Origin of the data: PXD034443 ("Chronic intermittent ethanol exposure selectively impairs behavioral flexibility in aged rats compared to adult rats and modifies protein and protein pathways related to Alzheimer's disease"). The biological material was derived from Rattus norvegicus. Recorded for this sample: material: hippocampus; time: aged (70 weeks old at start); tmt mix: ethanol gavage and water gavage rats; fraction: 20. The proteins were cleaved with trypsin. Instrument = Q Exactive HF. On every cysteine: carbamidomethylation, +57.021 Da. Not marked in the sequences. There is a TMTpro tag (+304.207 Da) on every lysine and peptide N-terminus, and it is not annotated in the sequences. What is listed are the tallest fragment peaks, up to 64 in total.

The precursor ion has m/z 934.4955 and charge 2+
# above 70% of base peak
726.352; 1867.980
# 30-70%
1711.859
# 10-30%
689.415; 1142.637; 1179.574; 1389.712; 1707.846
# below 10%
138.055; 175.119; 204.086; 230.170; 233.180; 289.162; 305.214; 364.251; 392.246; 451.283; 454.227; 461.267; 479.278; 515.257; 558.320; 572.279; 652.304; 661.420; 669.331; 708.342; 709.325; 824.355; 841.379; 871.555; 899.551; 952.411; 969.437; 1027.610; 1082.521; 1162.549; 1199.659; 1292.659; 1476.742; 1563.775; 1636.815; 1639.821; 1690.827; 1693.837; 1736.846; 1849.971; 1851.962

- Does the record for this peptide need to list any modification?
  No modification to report.

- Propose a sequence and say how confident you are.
  SSPLPLQDGPGPEGGR
Estimated probability: 99%

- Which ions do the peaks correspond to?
  1867.980 = precursor; 726.352 = y8; 1179.574 = y12; 689.415 = b4; 1142.637 = b8; 1389.712 = y14; 479.278 = b2; 392.246 = b1; 661.420 = a4; 1476.742 = y15; 289.162 = y3; 709.325 = y8-17; 669.331 = y7; 899.551 = b6; 841.379 = y9; 969.437 = y10; 305.214 = cleaved tag; 1027.610 = b7; 1199.659 = b9; 1162.549 = y12-17; 451.283 = a2; 454.227 = internal PLQD; 461.267 = b2-18; 175.119 = y1; 515.257 = y5; 1292.659 = y13; 1082.521 = y11; 572.279 = y6; 364.251 = a1; 652.304 = y7-17; 871.555 = a6; 708.342 = y8-18; 824.355 = y9-17; 952.411 = y10-17; 558.320 = b3-18

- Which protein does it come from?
  Coronin-7 (Coro7, O35828), residues 665 to 680 (shared; other genes: 1).

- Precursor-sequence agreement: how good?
  A theoretical m/z of 934.4953 puts the error at +0.2 ppm.